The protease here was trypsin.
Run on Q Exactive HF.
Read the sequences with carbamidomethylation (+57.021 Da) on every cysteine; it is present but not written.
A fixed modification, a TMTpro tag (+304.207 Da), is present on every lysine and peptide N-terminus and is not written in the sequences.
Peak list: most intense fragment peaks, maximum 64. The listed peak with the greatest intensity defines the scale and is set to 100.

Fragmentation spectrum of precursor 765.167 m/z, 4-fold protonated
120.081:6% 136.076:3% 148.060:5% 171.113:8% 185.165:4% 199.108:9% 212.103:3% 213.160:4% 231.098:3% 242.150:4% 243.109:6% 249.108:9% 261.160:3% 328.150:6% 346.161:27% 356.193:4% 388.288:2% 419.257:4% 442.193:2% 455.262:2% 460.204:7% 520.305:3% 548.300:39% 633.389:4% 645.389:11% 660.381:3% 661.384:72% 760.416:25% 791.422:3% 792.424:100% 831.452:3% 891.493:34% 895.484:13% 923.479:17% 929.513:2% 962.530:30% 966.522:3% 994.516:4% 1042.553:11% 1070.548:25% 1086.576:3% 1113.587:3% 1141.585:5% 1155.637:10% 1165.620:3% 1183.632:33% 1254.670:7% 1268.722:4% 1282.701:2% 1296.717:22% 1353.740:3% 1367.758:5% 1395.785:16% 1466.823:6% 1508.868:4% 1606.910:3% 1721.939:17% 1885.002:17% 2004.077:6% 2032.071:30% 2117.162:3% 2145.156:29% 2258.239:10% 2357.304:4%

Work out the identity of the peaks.
immonium F at 120.08; immonium Y at 136.08; y1 at 148.06; VA internal at 171.11; IV-CO internal at 185.17; PT internal at 199.11; NP internal at 212.10; IV internal at 213.16; y2-H2O at 231.10; IQ internal at 242.15; QN internal at 243.11; y2 at 249.11; FL internal at 261.16; y3-H2O at 328.15; y3 at 346.16; IQN internal at 356.19; b1 at 419.26; y4-H2O at 442.19; VIQN internal at 455.26; y4 at 460.20; a2 at 520.31; b2 at 548.30; a3 at 633.39; PDK internal at 645.39; b3 at 661.38; PDKD internal at 760.42; b4 at 792.42; b5 at 891.49; y8-H2O at 895.48; PDKDY internal at 923.48; b6 at 962.53; b7-NH3 at 1042.55; PDKDYF internal at 1070.55; y10-H2O at 1155.64; b9 at 1606.91; b10 at 1721.94; b11 at 1885.00; a12 at 2004.08; b12 at 2032.07; a13 at 2117.16; b13 at 2145.16; b14 at 2258.24; b15 at 2357.30

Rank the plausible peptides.
NEIMVAPDKDYFLIVIQNPTE, 99%

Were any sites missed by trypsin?
The missed-cleavage count is 1, with no cut after K9.

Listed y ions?
y1, y2, y3 and y4.

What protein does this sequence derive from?
Dynein light chain roadblock-type 1 (Dynlrb1, P62628), residues 76 to 96 (other genes whose proteins hold it: 1).